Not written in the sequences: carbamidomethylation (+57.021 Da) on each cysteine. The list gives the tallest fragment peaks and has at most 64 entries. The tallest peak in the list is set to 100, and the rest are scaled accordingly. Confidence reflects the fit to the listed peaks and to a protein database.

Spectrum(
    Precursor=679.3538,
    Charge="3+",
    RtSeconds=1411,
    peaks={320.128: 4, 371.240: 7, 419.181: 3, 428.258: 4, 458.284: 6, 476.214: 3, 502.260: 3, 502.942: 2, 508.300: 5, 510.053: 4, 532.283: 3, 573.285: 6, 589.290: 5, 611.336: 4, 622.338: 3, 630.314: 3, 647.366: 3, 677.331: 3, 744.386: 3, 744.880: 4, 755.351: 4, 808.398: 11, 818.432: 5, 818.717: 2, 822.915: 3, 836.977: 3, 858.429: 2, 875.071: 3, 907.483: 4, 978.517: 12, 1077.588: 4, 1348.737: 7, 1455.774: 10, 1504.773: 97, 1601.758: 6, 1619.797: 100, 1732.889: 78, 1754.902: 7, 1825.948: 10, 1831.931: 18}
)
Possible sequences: unknown
Precursor neutral mass: 2035.040 Da

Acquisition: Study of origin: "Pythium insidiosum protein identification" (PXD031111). The sample was sourced from Pythium sp. PV So7. enzyme=trypsin. Source instrument: Bruker Daltonics micrOTOF series.